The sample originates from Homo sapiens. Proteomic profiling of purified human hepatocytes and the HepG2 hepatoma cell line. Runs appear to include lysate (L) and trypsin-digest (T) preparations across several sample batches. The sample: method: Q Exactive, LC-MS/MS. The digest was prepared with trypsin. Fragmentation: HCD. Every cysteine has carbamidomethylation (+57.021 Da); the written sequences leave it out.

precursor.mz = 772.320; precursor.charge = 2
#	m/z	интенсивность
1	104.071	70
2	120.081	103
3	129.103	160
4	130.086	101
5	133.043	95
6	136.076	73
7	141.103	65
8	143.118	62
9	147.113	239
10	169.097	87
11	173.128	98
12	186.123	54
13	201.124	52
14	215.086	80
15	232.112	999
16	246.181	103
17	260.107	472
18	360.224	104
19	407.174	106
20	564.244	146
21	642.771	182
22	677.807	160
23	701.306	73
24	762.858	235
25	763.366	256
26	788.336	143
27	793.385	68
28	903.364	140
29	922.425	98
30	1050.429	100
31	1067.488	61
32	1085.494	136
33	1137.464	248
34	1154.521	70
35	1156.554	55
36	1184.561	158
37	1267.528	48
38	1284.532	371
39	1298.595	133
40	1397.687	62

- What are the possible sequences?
  CVFSFDSHCQEK
Confidence: 0.99
Not ruled out: none found

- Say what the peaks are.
  imm F 120.08
y1-H2O 129.10
y1-NH3 130.09
a1 133.04
y1 147.11
a2 232.11
b2 260.11
b3 407.17
y4 564.24
y10++ 642.77
y5 701.31
y6 788.34
y7 903.36
y8 1050.43
y9 1137.46
y10 1284.53

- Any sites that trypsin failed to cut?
  It has none.